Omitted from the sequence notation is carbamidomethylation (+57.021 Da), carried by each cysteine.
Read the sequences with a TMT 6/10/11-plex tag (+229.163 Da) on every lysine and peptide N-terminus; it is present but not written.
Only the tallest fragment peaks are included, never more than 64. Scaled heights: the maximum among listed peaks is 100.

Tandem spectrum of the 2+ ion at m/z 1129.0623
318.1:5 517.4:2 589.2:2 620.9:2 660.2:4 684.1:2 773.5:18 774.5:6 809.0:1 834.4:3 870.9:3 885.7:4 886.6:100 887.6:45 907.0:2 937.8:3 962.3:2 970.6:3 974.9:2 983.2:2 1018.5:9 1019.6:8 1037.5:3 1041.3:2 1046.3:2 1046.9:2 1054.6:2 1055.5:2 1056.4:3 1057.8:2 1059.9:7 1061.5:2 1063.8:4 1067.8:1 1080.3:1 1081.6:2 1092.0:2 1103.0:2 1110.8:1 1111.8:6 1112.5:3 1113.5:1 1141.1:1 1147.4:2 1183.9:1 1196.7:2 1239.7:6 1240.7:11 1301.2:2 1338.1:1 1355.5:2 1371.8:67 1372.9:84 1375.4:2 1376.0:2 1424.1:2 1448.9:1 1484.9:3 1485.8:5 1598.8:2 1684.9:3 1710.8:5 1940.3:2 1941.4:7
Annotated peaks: 318.1 (y3 +PSD) | 834.4 (y8) | 1018.5 (y10 +PS) | 1371.8 (y13 +PQQ) | 589.2 (b3 +ETE) | 660.2 (b4 +A) | 773.5 (b5 +L) | 886.6 (b6 +L) | 1111.8 (b8 +PQ) | 1239.7 (b9 +Q) | 774.5 (b5 13C) | 887.6 (b6 13C)
Best candidate: ETEALLPQQPSPYQGAPSD (confidence 99%)
PTMs: only the fixed ones
Monoisotopic mass: 2256.1113 Da
Error: -0.6 ppm
Cleavages seen: 8 of 18
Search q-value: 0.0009
Order not fixed by the main ion series: E1-E3, P7-Q8, P10-S11, P12-A16, P17-D19

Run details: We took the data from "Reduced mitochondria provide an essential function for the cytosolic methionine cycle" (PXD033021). Taxonomy: Paratrimastix pyriformis. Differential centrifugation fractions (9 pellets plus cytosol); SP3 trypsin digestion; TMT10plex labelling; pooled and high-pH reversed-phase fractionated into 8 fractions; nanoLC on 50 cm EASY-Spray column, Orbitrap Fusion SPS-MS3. The sample: material: cells; tmt channels: differential centrifugation subcellular fractions (LOPIT). The protease used was trypsin. Tandem mass spectra were obtained on Orbitrap Fusion by means of CID fragmentation. Fragment masses are of low resolution, good to about 0.5 m/z.